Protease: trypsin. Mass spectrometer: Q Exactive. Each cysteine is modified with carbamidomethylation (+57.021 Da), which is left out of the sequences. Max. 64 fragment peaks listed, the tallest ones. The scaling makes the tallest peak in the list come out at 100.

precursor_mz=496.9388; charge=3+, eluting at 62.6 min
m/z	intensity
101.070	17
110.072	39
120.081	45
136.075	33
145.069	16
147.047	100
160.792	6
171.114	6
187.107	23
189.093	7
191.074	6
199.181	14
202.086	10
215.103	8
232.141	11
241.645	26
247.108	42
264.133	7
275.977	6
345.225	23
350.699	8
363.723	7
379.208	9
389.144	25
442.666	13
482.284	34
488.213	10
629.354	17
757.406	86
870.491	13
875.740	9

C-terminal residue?
Arginine (R)

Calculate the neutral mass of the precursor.
1487.795 Da, which is the difference m/z − 1.00728 multiplied by 3.

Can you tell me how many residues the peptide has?
The peptide has 13 residues.

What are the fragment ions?
232.141 (y2 +GR) | 345.225 (y3 +L) | 482.284 (y4 +H) | 241.645 (y4^2+) | 629.354 (y5 +F) | 350.699 (y6^2+ +A) | 757.406 (y7 +G) | 379.208 (y7^2+) | 870.491 (y8 +I) | 389.144 (b3-18) | 488.213 (b4-18) | 101.070 (a1) | 264.133 (a2) | 171.114 (int. IG) | 187.107 (int. DV-28) | 215.103 (int. DV) | 110.072 (imm(H)) | 120.081 (imm(F)) | 136.075 (imm(Y))

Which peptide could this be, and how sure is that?
- QYDVLIGAFHLGR - 0.99

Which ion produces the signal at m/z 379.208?
That's y7^2+ at m/z 379.208, in other words the last 7 residues (GAFHLGR), charge 2+.

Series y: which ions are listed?
y2, y3, y4, y5, y6, y7 and y8.

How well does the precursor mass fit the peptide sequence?
The calculated m/z is 496.9368, so the error is +4.1 ppm.